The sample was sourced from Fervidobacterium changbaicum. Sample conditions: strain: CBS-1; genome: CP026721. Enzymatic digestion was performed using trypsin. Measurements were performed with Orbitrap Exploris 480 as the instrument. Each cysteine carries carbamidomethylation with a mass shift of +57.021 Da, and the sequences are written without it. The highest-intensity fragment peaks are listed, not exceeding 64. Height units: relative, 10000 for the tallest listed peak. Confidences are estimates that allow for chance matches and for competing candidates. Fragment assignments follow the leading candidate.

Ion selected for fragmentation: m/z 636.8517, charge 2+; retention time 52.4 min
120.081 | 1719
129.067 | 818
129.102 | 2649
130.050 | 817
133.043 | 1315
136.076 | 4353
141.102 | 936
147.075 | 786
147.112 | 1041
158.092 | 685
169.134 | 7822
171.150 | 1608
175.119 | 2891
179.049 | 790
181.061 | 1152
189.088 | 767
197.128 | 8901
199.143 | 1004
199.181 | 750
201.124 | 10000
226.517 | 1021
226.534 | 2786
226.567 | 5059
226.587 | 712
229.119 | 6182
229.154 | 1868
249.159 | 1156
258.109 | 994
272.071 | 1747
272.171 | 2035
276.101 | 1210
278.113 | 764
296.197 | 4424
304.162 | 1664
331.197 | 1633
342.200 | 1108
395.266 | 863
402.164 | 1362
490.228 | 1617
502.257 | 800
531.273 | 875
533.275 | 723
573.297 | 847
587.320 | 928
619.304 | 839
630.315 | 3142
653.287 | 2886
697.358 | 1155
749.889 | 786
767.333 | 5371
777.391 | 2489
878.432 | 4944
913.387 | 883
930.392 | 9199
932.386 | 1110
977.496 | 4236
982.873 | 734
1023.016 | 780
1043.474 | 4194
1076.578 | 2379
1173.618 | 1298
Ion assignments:
147.112  y_1 +K
331.197  y_3 +PS
502.257  y_5 +GN
573.297  y_6 +A
630.315  y_7 +G
777.391  y_8 +F
878.432  y_9 +T
977.496  y_10 +V
1076.578  y_11 +V
1173.618  y_12 +P
587.320  y_12(2+)
197.128  b_2 +VP
296.197  b_3 +V
395.266  b_4 +V
129.102  y_1-H2O
169.134  a_2
120.081  F immonium
Leading candidate: VPVVTFGAGNPSK (very strong)
Chemical formula: C58H93N15O17
Matched intensity: 36%
Bond coverage: 10 of 12
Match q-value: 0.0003
Protein: Enoyl-[acyl-carrier-protein] reductase FabK (fabK, A0ABX5QUX9)
Location: 93-105
Taxon: Fervidobacterium changbaicum
Measured neutral mass: 1271.689 Da